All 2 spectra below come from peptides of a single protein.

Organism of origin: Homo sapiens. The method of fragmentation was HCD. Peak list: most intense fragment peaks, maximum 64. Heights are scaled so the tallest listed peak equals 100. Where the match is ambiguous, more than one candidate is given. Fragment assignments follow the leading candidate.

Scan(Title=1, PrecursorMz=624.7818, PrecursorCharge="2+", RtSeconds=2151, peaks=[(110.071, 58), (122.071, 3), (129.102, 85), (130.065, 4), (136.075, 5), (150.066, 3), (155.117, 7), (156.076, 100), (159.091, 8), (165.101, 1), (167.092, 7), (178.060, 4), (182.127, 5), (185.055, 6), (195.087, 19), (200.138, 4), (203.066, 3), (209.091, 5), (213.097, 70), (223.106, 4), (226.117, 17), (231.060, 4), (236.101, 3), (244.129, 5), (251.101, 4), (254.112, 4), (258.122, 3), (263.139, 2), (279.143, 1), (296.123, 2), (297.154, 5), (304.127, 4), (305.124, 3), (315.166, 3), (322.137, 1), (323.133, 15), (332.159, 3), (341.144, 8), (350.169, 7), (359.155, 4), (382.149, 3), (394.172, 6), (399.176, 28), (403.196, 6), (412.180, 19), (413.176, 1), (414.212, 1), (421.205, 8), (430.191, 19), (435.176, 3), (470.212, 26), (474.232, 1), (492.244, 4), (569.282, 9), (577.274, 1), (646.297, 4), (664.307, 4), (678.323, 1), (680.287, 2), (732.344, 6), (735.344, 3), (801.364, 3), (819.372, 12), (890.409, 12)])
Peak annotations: 156.076 -> y1 +H; 213.097 -> y2 +G; 399.176 -> y3 +W; 470.212 -> y4 +A; 569.282 -> y5 +V; 732.344 -> y6 +Y; 819.372 -> y7 +S; 890.409 -> y8 +A; 231.060 -> b2 +DD; 359.155 -> b3 +K; 430.191 -> b4 +A; 680.287 -> b6 +SY; 195.087 -> y2-H2O; 801.364 -> y7-H2O; 341.144 -> b3-H2O; 412.180 -> b4-H2O; 203.066 -> a2; 200.138 -> internal KA; 223.106 -> internal SY-CO; 244.129 -> internal DK; 251.101 -> internal SY; 258.122 -> internal AW; 263.139 -> internal YV; 304.127 -> internal ASY-H2O; 315.166 -> internal DKA; 322.137 -> internal ASY; 332.159 -> internal SYV-H2O; 350.169 -> internal SYV; 414.212 -> internal VAWG; 421.205 -> internal ASYV; 110.071 -> imm. H; 136.075 -> imm. Y; 159.091 -> imm. W
Suggested sequence: DDKASYVAWGH
Conf.: firm, 99%

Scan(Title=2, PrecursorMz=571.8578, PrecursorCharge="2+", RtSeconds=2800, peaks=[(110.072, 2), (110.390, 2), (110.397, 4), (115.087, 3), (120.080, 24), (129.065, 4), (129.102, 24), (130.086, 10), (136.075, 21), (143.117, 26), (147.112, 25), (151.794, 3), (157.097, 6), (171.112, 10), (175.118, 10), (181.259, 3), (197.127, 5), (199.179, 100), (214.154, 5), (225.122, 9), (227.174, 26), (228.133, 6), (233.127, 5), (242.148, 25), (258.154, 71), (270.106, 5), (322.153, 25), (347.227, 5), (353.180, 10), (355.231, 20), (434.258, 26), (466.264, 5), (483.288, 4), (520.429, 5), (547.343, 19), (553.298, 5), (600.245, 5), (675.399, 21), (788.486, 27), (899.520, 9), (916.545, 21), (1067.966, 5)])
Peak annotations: 147.112 -> y1 +K; 347.227 -> y3 +SI; 434.258 -> y4 +S; 547.343 -> y5 +I; 675.399 -> y6 +Q; 788.486 -> y7 +L; 916.545 -> y8 +Q; 227.174 -> b2 +LI; 355.231 -> b3 +Q; 129.102 -> y1-H2O; 130.086 -> y1-NH3; 899.520 -> y8-NH3; 199.179 -> a2; 214.154 -> internal IQ-CO; 242.148 -> internal IQ; 483.288 -> internal IQLQ
Suggested sequence: LIQLQISSIK
Conf.: firm, 99%

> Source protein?
Omega-amidase NIT2 (NIT2, Q9NQR4).

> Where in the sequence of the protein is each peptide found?
LIQLQISSIK (8-17), DDKASYVAWGH (211-221).

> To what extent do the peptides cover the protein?
Of 276 residues, they cover 21 (8%).